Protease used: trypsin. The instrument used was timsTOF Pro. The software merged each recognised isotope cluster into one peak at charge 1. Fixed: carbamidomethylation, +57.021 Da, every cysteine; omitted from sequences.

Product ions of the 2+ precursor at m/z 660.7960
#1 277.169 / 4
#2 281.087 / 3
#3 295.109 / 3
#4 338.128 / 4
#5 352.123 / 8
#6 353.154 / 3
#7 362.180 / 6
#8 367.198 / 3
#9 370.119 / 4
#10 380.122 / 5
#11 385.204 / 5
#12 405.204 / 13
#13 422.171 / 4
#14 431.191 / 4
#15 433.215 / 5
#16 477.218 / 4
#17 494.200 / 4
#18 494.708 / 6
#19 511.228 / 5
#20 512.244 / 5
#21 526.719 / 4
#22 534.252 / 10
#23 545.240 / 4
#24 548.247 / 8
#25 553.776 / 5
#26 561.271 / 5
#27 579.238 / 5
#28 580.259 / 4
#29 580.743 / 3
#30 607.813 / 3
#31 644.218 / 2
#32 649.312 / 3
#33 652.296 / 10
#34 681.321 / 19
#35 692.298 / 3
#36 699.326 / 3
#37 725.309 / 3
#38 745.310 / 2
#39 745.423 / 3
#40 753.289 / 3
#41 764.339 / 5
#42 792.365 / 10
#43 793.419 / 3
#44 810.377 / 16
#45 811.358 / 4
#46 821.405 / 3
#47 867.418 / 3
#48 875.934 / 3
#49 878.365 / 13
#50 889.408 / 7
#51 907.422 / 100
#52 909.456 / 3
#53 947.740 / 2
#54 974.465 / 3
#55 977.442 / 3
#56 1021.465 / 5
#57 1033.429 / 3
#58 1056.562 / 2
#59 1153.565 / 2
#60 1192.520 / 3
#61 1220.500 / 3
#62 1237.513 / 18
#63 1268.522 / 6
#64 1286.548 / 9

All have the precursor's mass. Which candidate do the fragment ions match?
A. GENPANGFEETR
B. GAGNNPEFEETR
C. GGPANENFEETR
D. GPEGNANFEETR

The answer is B.

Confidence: 99%
Assigned peaks:
- y(3), 405.204
- y(4), 534.252
- y(5), 681.321
- y(6), 810.377
- y(7), 907.422
- y(8), 1021.465
- y(10), 1192.520
- b(6), 511.228
- y(6)-H2O, 792.365
- y(7)-H2O, 889.408
- b(6)-NH3, 494.200